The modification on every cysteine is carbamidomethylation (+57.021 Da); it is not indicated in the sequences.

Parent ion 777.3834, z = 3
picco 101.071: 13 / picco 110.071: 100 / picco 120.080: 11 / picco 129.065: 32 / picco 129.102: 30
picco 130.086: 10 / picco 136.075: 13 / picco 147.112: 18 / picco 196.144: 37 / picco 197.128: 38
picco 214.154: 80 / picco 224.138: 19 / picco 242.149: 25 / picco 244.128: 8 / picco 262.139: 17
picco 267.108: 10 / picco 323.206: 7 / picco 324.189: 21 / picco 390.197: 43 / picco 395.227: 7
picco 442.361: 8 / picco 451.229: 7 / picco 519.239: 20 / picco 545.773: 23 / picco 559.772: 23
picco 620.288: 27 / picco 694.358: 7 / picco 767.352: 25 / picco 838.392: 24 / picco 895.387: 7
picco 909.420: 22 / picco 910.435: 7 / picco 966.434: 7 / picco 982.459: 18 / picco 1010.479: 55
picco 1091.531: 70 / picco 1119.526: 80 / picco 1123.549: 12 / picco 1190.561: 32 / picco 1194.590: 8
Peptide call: QIVAYHETGHAITAAFTEGADK [secure]
Molecular formula: C103H156N28O34
Matched intensity: 80%
Bonds covered: 12 of 21
Order not shown by the fragments: Q1-I2, V3-H10, G19-A20
Peak identities:
| m/z | ion |
|---|---|
| 147.11 | y1 |
| 262.14 | y2 |
| 390.20 | y4 |
| 519.24 | y5 |
| 620.29 | y6 |
| 767.35 | y7 |
| 838.39 | y8 |
| 909.42 | y9 |
| 1010.48 | y10 |
| 1123.55 | y11 |
| 1194.59 | y12 |
| 242.15 | b2 |
| 129.10 | y1-18 |
| 130.09 | y1-17 |
| 244.13 | y2-18 |
| 224.14 | b2-18 |
| 323.21 | b3-18 |
| 324.19 | b3-17 |
| 395.23 | b4-17 |
| 694.36 | b6-18 |
| 982.46 | b9-17 |
| 1119.53 | b10-17 |
| 559.77 | b10-18^2 |
| 1190.56 | b11-17 |
| 101.07 | a1 |
| 214.15 | a2 |
| 129.07 | GA internal |
| 267.11 | HE internal |
| 110.07 | H immonium |
| 120.08 | F immonium |
| 136.08 | Y immonium |

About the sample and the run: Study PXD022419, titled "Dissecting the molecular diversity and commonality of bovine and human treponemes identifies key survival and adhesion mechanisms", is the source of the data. Sample details: material: cell pellet. Protease used: trypsin. Acquisition instrument: Q Exactive.